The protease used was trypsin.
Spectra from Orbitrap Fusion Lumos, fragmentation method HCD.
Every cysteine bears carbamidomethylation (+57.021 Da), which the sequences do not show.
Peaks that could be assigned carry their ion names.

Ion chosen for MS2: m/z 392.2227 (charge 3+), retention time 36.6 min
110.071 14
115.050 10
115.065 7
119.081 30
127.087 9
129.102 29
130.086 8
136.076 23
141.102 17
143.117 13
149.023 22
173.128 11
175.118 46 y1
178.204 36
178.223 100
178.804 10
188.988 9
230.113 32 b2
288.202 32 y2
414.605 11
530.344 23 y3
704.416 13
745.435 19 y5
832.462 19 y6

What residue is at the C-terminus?
Arginine, i.e. R.

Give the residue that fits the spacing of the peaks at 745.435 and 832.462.
The peaks are 87.027 apart, matching serine (S) with residue mass 87.032.

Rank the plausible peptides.
TQLSSQK(gg)LR
Estimated confidence: 99%